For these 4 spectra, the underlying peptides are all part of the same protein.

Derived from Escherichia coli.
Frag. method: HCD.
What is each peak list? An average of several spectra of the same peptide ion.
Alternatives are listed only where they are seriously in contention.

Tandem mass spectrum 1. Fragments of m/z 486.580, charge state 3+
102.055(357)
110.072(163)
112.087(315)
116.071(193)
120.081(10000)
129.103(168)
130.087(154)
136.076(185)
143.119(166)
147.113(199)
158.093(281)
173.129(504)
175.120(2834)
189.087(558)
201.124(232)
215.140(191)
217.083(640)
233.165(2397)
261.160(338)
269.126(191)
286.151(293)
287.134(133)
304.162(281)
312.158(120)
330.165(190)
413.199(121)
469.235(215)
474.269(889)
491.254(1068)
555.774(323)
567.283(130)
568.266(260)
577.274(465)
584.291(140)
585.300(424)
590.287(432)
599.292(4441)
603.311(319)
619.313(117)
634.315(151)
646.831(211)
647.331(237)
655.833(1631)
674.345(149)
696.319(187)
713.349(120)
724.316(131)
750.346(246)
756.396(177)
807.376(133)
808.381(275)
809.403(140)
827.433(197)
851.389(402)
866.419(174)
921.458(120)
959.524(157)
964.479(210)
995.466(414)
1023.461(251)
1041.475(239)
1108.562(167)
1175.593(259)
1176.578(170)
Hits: {"FLSELTAAEGLER + a sodium ion in place of a proton (+21.982 Da) (site open)": "secure"}
Ions assigned: {"102.055": "Imm-E", "112.087": "Imm-R-NH3", "120.081": "Imm-F", "158.093": "y_1-NH3", "173.129": "int LS-CO", "175.120": "y_1", "201.124": "int LS", "215.140": "int LT", "233.165": "a_2", "261.160": "b_2", "286.151": "y_2-H2O", "287.134": "y_2-NH3", "304.162": "y_2", "474.269": "y_4", "555.774": "y_10 2+", "585.300": "y_5-H2O", "590.287": "y_11-H2O 2+", "599.292": "y_11 2+", "603.311": "y_5", "646.831": "y_12-H2O 2+", "647.331": "y_12-H2O 2+ 13C", "655.833": "y_12 2+", "674.345": "y_6", "713.349": "b_6", "959.524": "y_9"}

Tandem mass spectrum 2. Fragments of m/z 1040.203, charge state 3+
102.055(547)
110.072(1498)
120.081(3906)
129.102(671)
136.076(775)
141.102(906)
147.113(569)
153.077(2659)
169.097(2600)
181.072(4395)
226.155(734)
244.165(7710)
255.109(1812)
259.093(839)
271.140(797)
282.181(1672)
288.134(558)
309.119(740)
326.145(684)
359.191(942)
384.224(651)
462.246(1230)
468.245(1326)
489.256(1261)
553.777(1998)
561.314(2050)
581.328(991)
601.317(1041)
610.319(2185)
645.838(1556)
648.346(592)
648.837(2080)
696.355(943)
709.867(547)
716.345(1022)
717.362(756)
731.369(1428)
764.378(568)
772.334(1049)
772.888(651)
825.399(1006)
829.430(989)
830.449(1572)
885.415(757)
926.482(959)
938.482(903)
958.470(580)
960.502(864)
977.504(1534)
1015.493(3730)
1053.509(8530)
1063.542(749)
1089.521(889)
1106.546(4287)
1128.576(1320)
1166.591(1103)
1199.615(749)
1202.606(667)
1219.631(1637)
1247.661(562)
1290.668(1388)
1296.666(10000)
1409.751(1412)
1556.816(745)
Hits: {"(carb)-HPLAVSSLEELANGTFLPAIGEIDELDPK": "secure"}
Ions assigned: {"102.055": "Imm-E", "110.072": "Imm-H", "120.081": "Imm-F", "129.102": "y_1-H2O", "141.102": "int PA-CO", "147.113": "y_1", "153.077": "a_1", "169.097": "int PA", "181.072": "b_1", "226.155": "y_2-H2O", "244.165": "y_2", "259.093": "int EE", "282.181": "int PLA", "359.191": "y_3", "462.246": "b_4", "468.245": "int PAIGE", "489.256": "b_9 2+", "553.777": "b_10 2+", "561.314": "b_5", "581.328": "int PAIGEI", "601.317": "y_5", "610.319": "b_11 2+", "645.838": "b_12 2+", "648.346": "b_6", "648.837": "y_12 2+", "716.345": "y_6", "717.362": "b_7-H2O", "731.369": "b_14 2+", "772.888": "b_15-H2O 2+", "829.430": "y_7", "830.449": "b_8-H2O", "958.470": "y_8", "960.502": "b_18 2+", "977.504": "b_9", "1015.493": "y_9", "1106.546": "b_10", "1128.576": "y_10", "1199.615": "y_11", "1219.631": "b_11", "1290.668": "b_12", "1296.666": "y_12", "1409.751": "y_13", "1556.816": "y_14"}

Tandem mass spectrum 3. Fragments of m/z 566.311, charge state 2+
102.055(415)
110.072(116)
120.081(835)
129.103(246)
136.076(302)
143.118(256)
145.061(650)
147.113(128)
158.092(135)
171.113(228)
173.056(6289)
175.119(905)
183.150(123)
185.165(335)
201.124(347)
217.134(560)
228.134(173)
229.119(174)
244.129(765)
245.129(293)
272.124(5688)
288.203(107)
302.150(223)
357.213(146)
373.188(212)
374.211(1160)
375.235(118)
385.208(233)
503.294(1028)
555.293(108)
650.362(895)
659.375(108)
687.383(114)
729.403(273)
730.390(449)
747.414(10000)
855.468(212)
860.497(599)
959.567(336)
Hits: {"(carb)-EVIPFGASLR": "secure"}
Ions assigned: {"102.055": "Imm-E", "120.081": "Imm-F", "145.061": "a_1", "158.092": "y_1-NH3", "173.056": "b_1", "175.119": "y_1", "201.124": "int SL", "217.134": "int PF-CO", "244.129": "a_2", "245.129": "int PF", "272.124": "b_2", "288.203": "y_2", "302.150": "int PFG", "357.213": "a_3", "373.188": "int PFGA", "374.211": "y_7 2+", "375.235": "y_3", "385.208": "b_3", "503.294": "y_5", "650.362": "y_6", "729.403": "y_7-H2O", "730.390": "y_7-NH3", "747.414": "y_7", "860.497": "y_8", "959.567": "y_9"}

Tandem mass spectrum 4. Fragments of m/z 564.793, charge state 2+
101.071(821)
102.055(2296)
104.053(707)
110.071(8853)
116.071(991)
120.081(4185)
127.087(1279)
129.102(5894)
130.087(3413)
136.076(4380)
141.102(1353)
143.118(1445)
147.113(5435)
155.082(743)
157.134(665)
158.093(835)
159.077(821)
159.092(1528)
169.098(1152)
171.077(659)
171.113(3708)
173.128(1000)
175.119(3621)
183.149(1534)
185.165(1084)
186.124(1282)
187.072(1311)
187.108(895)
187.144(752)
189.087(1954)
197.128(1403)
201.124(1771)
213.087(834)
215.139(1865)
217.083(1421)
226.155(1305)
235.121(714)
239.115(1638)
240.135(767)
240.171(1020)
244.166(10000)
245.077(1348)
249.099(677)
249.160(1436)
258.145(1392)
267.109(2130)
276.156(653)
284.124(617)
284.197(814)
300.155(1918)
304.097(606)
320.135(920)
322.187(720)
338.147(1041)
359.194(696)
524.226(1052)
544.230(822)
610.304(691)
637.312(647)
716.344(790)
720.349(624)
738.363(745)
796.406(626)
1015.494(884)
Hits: {"IGEIDELDPK": "secure"}
Ions assigned: {"102.055": "Imm-E", "129.102": "y_1-H2O", "130.087": "y_1-NH3", "143.118": "a_2", "147.113": "y_1", "171.113": "b_2", "226.155": "y_2-H2O", "244.166": "y_2", "300.155": "b_3", "359.194": "y_3", "716.344": "y_6", "1015.494": "y_9"}

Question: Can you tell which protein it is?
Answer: 2-oxoglutarate dehydrogenase E1 component (sucA, P0AFG3).

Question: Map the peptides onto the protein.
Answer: FLSELTAAEGLER (203-215), HPLAVSSLEELANGTFLPAIGEIDELDPK (784-812), IGEIDELDPK (803-812), EVIPFGASLR (891-900).

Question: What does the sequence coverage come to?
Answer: That is 52 of 933 residues, so 6%.